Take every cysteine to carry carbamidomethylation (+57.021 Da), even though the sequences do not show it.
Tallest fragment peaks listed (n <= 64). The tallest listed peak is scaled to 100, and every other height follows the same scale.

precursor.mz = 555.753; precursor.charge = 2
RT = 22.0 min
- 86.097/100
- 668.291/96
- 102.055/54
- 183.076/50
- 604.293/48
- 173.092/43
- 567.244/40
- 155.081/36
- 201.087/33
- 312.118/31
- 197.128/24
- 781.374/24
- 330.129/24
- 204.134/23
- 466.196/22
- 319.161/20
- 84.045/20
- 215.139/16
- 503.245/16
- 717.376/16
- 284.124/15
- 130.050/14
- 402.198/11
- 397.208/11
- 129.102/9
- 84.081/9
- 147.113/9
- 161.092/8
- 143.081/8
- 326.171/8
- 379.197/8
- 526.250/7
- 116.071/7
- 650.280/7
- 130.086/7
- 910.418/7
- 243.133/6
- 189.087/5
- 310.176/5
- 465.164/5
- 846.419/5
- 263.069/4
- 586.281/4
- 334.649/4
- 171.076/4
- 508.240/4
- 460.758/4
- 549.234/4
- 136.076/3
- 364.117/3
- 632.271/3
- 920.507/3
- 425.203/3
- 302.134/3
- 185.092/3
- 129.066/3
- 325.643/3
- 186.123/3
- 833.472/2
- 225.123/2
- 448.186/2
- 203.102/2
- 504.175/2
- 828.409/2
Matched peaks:
ion	m/z
Imm-L/I	86.097
y6	668.291
a1	102.055
b2-H2O	183.076
y6-CH4SO	604.293
a2	173.092
y5	567.244
b2	201.087
b3-H2O	312.118
IT-H2O internal	197.128
y7	781.374
b3	330.129
y2	204.134
y4	466.196
y3	319.161
Imm-E-H2O	84.045
IT internal	215.139
y5-CH4SO	503.245
y7-CH4SO	717.376
y5++	284.124
y4-CH4SO	402.198
y1-H2O	129.102
Imm-K-NH3	84.081
y1	147.113
b5-H2O	526.250
y6-H2O	650.280
y1-NH3	130.086
y8	910.418
EI internal	243.133
TTM[Oxidation]D internal	465.164
y8-CH4SO	846.419
M[Oxidation]D internal	263.069
y6++	334.649
y5-H2O	549.234
TM[Oxidation]D internal	364.117
b4-H2O	425.203
a3	302.134
TT-H2O internal	185.092
y6-H2O++	325.643
y2-H2O	186.123
EI-H2O internal	225.123
y4-H2O	448.186
TT internal	203.102
Top candidate: EAEITTM[Oxidation]DGK, 99%
Intensity explained: 85%; Backbone bonds with an ion: 8 of 9; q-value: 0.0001; Precursor neutral mass: 1109.491 Da

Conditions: The analysed material came from Sparus aurata. The protease here was trypsin. Acquisition was done on Q Exactive.